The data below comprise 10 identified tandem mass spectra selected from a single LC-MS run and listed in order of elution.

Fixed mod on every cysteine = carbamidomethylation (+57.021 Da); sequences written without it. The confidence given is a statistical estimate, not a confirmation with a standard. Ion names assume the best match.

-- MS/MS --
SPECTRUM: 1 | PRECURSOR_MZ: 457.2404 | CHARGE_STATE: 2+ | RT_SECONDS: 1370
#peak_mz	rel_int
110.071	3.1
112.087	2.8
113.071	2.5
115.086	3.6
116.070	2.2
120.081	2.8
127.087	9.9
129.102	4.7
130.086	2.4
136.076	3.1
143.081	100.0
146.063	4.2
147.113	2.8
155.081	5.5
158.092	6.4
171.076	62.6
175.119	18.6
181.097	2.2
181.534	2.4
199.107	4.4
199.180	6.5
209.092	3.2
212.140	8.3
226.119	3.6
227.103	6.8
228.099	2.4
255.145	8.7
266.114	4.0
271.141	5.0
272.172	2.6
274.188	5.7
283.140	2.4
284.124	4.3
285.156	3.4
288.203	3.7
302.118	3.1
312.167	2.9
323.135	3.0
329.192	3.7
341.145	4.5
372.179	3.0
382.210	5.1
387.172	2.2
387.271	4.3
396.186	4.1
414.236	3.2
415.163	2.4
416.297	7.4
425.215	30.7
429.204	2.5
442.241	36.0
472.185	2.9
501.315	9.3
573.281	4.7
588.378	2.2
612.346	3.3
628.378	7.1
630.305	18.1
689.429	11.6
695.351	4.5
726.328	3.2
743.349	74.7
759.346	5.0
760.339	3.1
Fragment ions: 175.12 is y(1) +R; 274.19 is y(2) +V; 387.27 is y(3) +I; 501.32 is y(4) +N; 284.12 is b(3) +EGP; 158.09 is y(1)-NH3; 612.35 is y(5)-H2O; 266.11 is b(3)-H2O; 112.09 is imm. R-NH3
Top candidate: EGPENIVR, probable, 85%
Formula: C38H64N12O14 | Error: -0.3 ppm | Stretches of unproven order: E1-P3

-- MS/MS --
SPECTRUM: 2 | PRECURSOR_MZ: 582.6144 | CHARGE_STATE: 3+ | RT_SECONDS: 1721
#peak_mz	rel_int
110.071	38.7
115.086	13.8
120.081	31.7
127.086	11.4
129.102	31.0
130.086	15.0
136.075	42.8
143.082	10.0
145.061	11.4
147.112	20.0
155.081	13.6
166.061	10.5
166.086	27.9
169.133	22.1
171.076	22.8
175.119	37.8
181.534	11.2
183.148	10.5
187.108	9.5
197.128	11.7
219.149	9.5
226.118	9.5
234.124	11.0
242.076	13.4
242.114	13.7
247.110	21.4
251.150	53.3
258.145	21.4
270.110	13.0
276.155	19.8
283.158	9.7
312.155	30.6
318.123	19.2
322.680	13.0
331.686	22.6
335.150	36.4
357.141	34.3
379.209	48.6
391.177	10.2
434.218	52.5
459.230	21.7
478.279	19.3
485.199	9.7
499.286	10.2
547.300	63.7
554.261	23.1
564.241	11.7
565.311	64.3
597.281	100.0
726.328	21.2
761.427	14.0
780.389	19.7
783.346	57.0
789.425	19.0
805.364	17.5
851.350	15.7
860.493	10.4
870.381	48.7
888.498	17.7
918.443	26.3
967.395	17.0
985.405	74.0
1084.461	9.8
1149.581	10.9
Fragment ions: 175.12 is y(1) +R; 335.15 is y(2) +C; 434.22 is y(3) +V; 597.28 is y(4) +Y; 726.33 is y(5) +E; 783.35 is y(6) +G; 870.38 is y(7) +S; 985.41 is y(8) +D; 1084.46 is y(9) +V; 251.15 is b(2) +LH; 379.21 is b(3) +Q; 478.28 is b(4) +V; 565.31 is b(5) +S; 283.16 is b(5) 2+; 331.69 is b(6) 2+ +P; 761.43 is b(7) +V; 318.12 is y(2)-NH3; 967.40 is y(8)-H2O; 547.30 is b(5)-H2O; 322.68 is b(6)-H2O 2+; 145.06 is internal SG; 169.13 is internal PV-CO; 187.11 is internal VS; 197.13 is internal PV; 312.16 is internal PVD; 110.07 is imm. H; 136.08 is imm. Y
Top candidate: LHQVSPVDSGEYVCR, confident, 99%
Formula: C74H116N22O25S | Error: +0.6 ppm | Stretches of unproven order: L1-H2

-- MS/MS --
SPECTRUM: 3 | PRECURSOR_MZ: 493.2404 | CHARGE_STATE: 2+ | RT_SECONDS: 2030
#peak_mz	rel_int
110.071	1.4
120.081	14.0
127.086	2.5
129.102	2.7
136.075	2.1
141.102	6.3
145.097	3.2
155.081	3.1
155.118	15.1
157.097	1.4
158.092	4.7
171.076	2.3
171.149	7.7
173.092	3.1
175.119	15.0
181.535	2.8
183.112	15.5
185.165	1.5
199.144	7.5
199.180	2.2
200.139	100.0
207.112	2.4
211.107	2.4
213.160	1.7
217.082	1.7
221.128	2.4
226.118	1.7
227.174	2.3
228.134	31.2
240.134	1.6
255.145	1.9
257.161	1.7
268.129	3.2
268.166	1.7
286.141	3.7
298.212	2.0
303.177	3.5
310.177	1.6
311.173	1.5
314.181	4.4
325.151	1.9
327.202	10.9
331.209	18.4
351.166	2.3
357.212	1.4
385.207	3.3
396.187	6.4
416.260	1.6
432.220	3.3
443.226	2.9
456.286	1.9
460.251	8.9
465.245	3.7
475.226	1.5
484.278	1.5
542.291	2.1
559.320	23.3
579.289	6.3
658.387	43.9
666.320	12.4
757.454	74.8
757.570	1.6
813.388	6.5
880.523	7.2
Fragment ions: 175.12 is y(1) +R; 303.18 is y(3) +AG; 432.22 is y(4) +E; 579.29 is y(5) +F; 666.32 is y(6) +S; 813.39 is y(7) +F; 173.09 is b(2) +AT; 158.09 is y(1)-NH3; 325.15 is y(6)-NH3 2+; 155.08 is b(2)-H2O; 145.10 is a(2); 120.08 is imm. F
Top candidate: ATFSFEAGR, probable, 90%
Formula: C44H64N12O14 | Error: -0.3 ppm | Stretches of unproven order: A1-T2, A7-G8
Likely also present: NIVVVEGVR (2+), giving 228.13 is b(2); 327.20 is b(3); 331.21 is y(3); 460.25 is y(4); 559.32 is y(5); 658.39 is y(6); 757.45 is y(7)

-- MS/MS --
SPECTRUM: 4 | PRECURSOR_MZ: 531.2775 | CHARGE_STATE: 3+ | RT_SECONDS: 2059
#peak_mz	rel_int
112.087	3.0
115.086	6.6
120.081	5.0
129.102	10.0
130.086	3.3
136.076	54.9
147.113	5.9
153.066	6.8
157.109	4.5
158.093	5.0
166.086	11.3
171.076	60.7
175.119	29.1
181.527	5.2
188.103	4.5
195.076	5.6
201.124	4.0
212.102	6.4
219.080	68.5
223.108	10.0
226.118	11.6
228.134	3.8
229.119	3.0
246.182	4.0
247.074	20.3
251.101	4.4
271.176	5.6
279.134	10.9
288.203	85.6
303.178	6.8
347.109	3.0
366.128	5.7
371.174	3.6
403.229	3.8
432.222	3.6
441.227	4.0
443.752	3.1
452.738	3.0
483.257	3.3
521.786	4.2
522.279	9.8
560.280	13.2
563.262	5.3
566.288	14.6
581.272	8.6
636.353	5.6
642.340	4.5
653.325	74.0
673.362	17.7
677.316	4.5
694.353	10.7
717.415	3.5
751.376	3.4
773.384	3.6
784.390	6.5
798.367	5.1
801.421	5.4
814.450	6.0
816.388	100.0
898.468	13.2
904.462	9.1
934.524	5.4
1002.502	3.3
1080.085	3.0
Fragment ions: 175.12 is y(1) +R; 303.18 is y(2) +Q; 432.22 is y(3) +E; 560.28 is y(4) +Q; 673.36 is y(5) +L; 801.42 is y(6) +Q; 898.47 is y(7) +P; 212.10 is b(2) +NP; 581.27 is b(6); 694.35 is b(7) +L; 157.11 is y(1)-H2O; 158.09 is y(1)-NH3; 784.39 is y(6)-NH3; 441.23 is y(7)-NH3 2+; 195.08 is b(2)-NH3; 563.26 is b(6)-H2O; 112.09 is imm. R-NH3
Top candidate: NPNPSALPQLQEQR, confident, 99%
Formula: C67H110N22O23 | Error: -0.5 ppm | Stretches of unproven order: N1-P2, N3-A6

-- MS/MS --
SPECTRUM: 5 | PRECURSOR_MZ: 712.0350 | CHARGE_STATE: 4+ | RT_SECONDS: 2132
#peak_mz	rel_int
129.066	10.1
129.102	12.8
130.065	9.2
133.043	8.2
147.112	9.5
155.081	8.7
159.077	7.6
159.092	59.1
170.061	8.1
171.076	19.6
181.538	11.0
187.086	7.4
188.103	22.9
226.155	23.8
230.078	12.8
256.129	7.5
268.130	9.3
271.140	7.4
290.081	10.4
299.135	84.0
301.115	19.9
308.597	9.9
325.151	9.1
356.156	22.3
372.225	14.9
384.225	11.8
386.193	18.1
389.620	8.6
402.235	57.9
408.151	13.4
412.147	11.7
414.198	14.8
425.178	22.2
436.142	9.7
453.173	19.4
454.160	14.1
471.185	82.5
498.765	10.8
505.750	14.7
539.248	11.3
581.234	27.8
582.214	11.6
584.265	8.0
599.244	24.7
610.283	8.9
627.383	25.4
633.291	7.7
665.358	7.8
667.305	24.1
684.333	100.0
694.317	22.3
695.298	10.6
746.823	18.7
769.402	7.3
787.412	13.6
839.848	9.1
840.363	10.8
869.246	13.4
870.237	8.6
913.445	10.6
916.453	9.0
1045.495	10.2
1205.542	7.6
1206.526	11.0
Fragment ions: 147.11 is y(1) +K; 402.24 is y(4) +PGT; 627.38 is y(6) +PK; 787.41 is y(7) +C; 916.45 is y(8) +E; 1045.50 is y(9) +E; 746.82 is y(13) 2+; 869.25 is b(7); 129.10 is y(1)-H2O; 384.23 is y(4)-H2O; 769.40 is y(7)-H2O; 256.13 is internal PGT; 133.04 is imm. C(cam); 159.09 is imm. W
Top candidate: MDACCCAVGAAWGTECEECPKPGTK, probable, 90%
Formula: C113H177N33O41S6 | Error: +0.2 ppm | Stretches of unproven order: M1-A7, V8-W12, G13-C16, P20-K21, P22-T24

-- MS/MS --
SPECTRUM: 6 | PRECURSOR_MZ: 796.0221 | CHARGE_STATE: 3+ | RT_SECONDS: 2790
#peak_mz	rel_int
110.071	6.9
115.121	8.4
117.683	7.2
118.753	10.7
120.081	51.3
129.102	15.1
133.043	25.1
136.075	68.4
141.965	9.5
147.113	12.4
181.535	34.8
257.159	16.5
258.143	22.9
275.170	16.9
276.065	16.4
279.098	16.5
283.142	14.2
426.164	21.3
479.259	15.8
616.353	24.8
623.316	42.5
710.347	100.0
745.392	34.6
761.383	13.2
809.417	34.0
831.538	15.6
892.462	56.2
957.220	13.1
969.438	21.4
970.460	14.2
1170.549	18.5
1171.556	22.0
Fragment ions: 147.11 is y(1) +K; 275.17 is y(2) +Q; 479.26 is y(4) +GF; 623.32 is y(6) +GS; 710.35 is y(7) +S; 809.42 is y(8) +V; 969.44 is y(9) +C; 616.35 is b(5); 745.39 is b(6) +E; 892.46 is b(7) +F; 1170.55 is b(9) +YD; 129.10 is y(1)-H2O; 257.16 is y(2)-H2O; 258.14 is y(2)-NH3; 276.07 is internal DC; 279.10 is internal YD; 426.16 is internal FYD; 120.08 is imm. F; 133.04 is imm. C(cam); 136.08 is imm. Y; 1171.56 is b(9) iso1
Top candidate: KLM[+15.9949]NIEFYDCSCVSGSGFQK, confident, 99%
Formula: C102H156N26O34S3 | Error: +0.2 ppm | Stretches of unproven order: K1-I5, Y8-D9, C10-S11, G15-S16, G17-F18

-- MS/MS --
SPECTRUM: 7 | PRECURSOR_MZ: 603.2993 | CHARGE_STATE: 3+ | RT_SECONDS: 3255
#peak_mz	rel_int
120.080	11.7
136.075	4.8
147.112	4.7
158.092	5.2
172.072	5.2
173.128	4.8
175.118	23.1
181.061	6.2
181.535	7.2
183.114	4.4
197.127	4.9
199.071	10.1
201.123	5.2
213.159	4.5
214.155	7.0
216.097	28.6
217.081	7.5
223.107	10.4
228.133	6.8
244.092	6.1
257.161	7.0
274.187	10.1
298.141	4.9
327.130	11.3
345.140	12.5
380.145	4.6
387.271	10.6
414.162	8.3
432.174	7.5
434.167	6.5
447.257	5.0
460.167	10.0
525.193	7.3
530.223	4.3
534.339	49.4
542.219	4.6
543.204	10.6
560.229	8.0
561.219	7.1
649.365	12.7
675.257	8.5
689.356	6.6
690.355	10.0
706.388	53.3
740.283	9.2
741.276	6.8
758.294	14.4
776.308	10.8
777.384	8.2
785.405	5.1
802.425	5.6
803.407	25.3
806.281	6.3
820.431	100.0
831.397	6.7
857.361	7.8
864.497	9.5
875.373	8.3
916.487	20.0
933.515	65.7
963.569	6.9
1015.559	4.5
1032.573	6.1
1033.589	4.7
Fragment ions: 175.12 is y(1) +R; 274.19 is y(2) +V; 387.27 is y(3) +I; 534.34 is y(4) +F; 649.37 is y(5) +D; 706.39 is y(6) +G; 820.43 is y(7) +N; 933.52 is y(8) +L; 216.10 is b(2) +SQ; 432.17 is b(4) +SE; 560.23 is b(5) +Q; 675.26 is b(6) +D; 776.31 is b(7) +T; 875.37 is b(8) +V; 158.09 is y(1)-NH3; 257.16 is y(2)-NH3; 689.36 is y(6)-NH3; 802.43 is y(7)-H2O; 803.41 is y(7)-NH3; 916.49 is y(8)-NH3; 1015.56 is y(9)-NH3; 199.07 is b(2)-NH3; 414.16 is b(4)-H2O; 542.22 is b(5)-H2O; 543.20 is b(5)-NH3; 758.29 is b(7)-H2O; 857.36 is b(8)-H2O; 172.07 is internal NG; 173.13 is internal TV-CO; 183.11 is internal TV-H2O; 201.12 is internal TV; 213.16 is internal VL; 217.08 is internal SE; 228.13 is internal LN; 244.09 is internal QD; 327.13 is internal QSE-H2O; 345.14 is internal QSE; 434.17 is internal NGDF; 460.17 is internal SEQD; 120.08 is imm. F
Top candidate: SQSEQDTVLNGDFIVR, probable, 95%
Formula: C76H122N22O29 | Error: +0.7 ppm | Stretches of unproven order: S1-Q2, S3-E4

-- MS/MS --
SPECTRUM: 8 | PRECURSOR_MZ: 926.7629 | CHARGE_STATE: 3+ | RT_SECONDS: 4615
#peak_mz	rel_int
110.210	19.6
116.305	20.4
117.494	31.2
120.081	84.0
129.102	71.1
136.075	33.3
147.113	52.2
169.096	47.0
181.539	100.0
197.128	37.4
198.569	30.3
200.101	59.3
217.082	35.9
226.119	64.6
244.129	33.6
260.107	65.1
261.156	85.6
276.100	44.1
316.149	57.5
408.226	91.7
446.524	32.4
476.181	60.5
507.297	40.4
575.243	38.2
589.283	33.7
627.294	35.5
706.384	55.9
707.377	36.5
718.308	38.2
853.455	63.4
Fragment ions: 147.11 is y(1) +K; 261.16 is y(2) +N; 408.23 is y(3) +F; 507.30 is y(4) +V; 706.38 is y(6) +AQ; 853.46 is y(7) +F; 217.08 is b(2) +TD; 316.15 is b(3) +V; 476.18 is b(4) +C; 575.24 is b(5) +V; 129.10 is y(1)-H2O; 244.13 is y(2)-NH3; 200.10 is internal AQ; 260.11 is internal VC; 276.10 is internal M[+15.9949]Q; 120.08 is imm. F
Top candidate: TDVCVFAAQEDLETM[+15.9949]QAFAQVFNK, probable, 90%
Formula: C121H184N30O41S2 | Error: -0.3 ppm | Stretches of unproven order: T1-D2, F6-A17, A19-Q20

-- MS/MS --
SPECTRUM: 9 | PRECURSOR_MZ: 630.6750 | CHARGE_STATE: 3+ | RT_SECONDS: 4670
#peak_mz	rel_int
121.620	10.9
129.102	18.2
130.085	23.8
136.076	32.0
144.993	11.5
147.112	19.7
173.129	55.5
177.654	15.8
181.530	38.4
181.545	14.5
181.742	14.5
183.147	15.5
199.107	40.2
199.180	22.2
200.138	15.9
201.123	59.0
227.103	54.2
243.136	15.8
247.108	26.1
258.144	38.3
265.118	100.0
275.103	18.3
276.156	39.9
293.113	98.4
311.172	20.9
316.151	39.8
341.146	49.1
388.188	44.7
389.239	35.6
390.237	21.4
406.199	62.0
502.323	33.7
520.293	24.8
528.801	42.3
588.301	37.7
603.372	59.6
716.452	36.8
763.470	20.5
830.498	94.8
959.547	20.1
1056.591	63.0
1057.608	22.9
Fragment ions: 147.11 is y(1) +K; 276.16 is y(2) +E; 389.24 is y(3) +L; 502.32 is y(4) +L; 603.37 is y(5) +T; 716.45 is y(6) +L; 830.50 is y(7) +N; 959.55 is y(8) +E; 1056.59 is y(9) +P; 528.80 is y(9) 2+; 293.11 is b(2) +EY; 406.20 is b(3) +L; 129.10 is y(1)-H2O; 130.09 is y(1)-NH3; 258.14 is y(2)-H2O; 520.29 is y(9)-NH3 2+; 275.10 is b(2)-H2O; 388.19 is b(3)-H2O; 588.30 is b(5)-H2O; 265.12 is a(2); 173.13 is internal IS-CO; 199.11 is internal PE-CO; 201.12 is internal IS; 227.10 is internal PE; 316.15 is internal SLD; 341.15 is internal PEN; 390.24 is internal YLI; 136.08 is imm. Y
Top candidate: EYLISLDPENLTLLEK, confident, 99%
Formula: C86H140N18O29 | Error: -0.1 ppm | Stretches of unproven order: E1-Y2, I4-D7

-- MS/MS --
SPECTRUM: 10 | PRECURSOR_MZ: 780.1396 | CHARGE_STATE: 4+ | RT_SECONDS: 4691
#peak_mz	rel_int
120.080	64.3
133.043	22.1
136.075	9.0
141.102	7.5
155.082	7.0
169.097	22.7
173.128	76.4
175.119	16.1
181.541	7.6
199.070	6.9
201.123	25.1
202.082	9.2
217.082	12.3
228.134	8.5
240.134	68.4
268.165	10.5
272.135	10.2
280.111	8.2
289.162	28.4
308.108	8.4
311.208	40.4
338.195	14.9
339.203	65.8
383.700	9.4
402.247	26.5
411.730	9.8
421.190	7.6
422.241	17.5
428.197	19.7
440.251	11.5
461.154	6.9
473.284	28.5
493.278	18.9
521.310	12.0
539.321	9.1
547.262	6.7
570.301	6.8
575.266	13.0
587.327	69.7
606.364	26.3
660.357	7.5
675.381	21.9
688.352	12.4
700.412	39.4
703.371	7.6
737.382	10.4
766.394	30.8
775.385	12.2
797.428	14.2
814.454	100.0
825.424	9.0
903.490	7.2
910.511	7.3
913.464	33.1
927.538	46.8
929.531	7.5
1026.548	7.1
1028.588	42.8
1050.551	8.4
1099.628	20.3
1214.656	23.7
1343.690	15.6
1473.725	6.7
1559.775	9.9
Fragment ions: 175.12 is y(1) +R; 289.16 is y(2) +N; 402.25 is y(3) +I; 473.28 is y(4) +A; 587.33 is y(5) +N; 700.41 is y(6) +L; 814.45 is y(7) +N; 927.54 is y(8) +L; 1028.59 is y(9) +T; 1099.63 is y(10) +A; 1214.66 is y(11) +D; 1343.69 is y(12) +E; 1559.78 is y(14) +SE; 201.12 is b(2) +TV; 440.25 is b(5) +PAA; 539.32 is b(6) +V; 272.14 is y(2)-NH3; 570.30 is y(5)-NH3; 797.43 is y(7)-NH3; 910.51 is y(8)-NH3; 422.24 is b(5)-H2O; 521.31 is b(6)-H2O; 675.38 is b(8)-H2O; 173.13 is a(2); 141.10 is internal PA-CO; 155.08 is internal PG; 169.10 is internal PA; 199.07 is internal SE-H2O; 202.08 is internal SGG; 217.08 is internal SE; 228.13 is internal LN; 240.13 is internal PAA; 268.17 is internal VPA; 280.11 is internal CF-CO; 308.11 is internal CF; 339.20 is internal VPAA; 421.19 is internal ICF; 428.20 is internal PGIC; 461.15 is internal SEED; 493.28 is internal PAAVPG; 575.27 is internal PGICF; 688.35 is internal PGICFL; 120.08 is imm. F; 133.04 is imm. C(cam)
Top candidate: TVPAAVPGICFLSGGMSEEDATLNLNAINR, confident, 99%
Formula: C133H217N37O45S2 | Error: +0.7 ppm | Stretches of unproven order: T1-V2, P3-A5, P7-M16, S17-E18

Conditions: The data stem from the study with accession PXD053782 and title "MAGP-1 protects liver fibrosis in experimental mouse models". Sample: Mus musculus. The study asks how loss of the microfibril protein MFAP-2 affects the extracellular matrix in fibrotic mouse liver. Livers from Mfap2 knockout mice and wild-type littermates, both given carbon tetrachloride (CCl4) for 8 weeks, were decellularized, and the insoluble matrisome of the scaffolds was compared by label-free proteomics. Sample details: material: liver extracellular matrix scaffold; genotype: wild type (Mfap2+/+ littermate); treatment: carbon tetrachloride (CCl4) injection; time: 8 weeks of CCl4; extract: decellularized insoluble matrix, in-solution digest. Digestion enzyme: trypsin. Acquisition: HCD on LTQ Orbitrap Elite.